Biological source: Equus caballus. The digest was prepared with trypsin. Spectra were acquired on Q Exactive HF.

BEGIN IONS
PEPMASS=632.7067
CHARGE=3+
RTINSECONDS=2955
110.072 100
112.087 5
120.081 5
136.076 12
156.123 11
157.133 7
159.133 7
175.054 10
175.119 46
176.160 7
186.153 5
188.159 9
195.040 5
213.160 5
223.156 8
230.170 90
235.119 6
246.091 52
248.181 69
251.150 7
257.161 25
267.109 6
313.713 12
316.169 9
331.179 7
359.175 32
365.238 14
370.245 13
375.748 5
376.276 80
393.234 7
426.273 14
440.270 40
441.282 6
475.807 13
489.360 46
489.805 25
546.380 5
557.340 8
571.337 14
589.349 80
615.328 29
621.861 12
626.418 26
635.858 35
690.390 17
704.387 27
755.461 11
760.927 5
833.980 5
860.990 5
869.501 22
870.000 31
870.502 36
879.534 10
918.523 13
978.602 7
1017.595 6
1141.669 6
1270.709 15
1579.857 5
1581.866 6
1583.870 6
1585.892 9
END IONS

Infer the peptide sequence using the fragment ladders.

Since the precursor at m/z 632.7067 has charge 3+, its neutral mass is 1895.098 Da.

y ladder as read from the C-terminus, with water plus a proton (19.018) as the base:
y1 376.276: +357.258 = K(+229.16)
y2 489.360: +113.084 = L/I
y3 626.418: +137.058 = H
y4 755.461: +129.043 = E
y5 918.523: +163.062 = Y
y6 1017.595: +99.072 = V
Taking the last y ion from MH+ leaves 878.51 = a gap, not read here

b ladder, read from the N-terminal end, beginning with a proton (1.007):
b1 393.234: +392.227 = Y with the terminal +229.16
b3 879.534: +486.300 = a gap that could be E + K(+229.16)
b4 978.602: +99.068 = V
b5 1141.669: +163.067 = Y
b6 1270.709: +129.040 = E
From the final b ion to the full peptide (MH+, water subtracted): 607.39 = a gap, not read here

From these steps alone: [TMT6plex]-Y[486.300 Da]VYEHLK[TMT6plex]. L = Leu or Ile.

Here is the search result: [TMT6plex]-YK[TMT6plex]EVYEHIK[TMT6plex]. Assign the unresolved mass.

486.300: K[TMT6plex]E, 486.300 by calculation
The whole peptide comes to 1895.113 Da, against 1895.098 measured.

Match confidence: near certain, 99%
Annotation: {"110.072": "Imm-H", "136.076": "Imm-Y", "223.156": "internal HI-CO", "230.170": "tag ion", "251.150": "internal HI", "267.109": "internal EH", "313.713": "y3²⁺", "365.238": "a1", "375.748": "b2²⁺", "376.276": "y1", "393.234": "b1", "440.270": "b3²⁺", "489.360": "y2", "489.805": "b4²⁺", "571.337": "b5²⁺", "626.418": "y3", "635.858": "b6²⁺", "704.387": "b7²⁺", "755.461": "y4", "760.927": "b8²⁺", "879.534": "b3", "918.523": "y5", "978.602": "b4", "1017.595": "y6", "1141.669": "b5", "1270.709": "b6"}